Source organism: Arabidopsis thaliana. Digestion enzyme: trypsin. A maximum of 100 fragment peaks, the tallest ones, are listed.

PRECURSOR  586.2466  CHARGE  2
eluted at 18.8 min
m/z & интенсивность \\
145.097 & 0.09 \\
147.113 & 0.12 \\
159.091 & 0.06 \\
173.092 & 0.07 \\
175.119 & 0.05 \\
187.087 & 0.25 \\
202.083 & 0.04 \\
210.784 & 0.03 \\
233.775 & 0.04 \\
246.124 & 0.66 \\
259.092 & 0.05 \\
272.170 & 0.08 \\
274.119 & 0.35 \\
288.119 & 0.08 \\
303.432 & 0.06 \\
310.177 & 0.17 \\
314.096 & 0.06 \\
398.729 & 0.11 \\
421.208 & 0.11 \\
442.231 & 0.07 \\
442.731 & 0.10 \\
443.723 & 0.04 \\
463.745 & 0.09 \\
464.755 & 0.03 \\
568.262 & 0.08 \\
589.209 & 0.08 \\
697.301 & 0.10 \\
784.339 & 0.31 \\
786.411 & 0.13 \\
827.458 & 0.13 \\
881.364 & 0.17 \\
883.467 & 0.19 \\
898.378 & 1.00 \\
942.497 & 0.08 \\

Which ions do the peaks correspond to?
147.113 y1 +K; 310.177 y2 +Y; 568.262 y4 +EE; 697.301 y5 +E; 784.339 y6 +S; 898.378 y7 +N; 274.119 b2 +SW; 421.208 y3-H2O; 246.124 a2; 202.083 internal NS; 259.092 internal EE; 159.091 imm. W

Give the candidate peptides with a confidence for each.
{"SWNSEEEYK": "99%"}

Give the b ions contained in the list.
b2.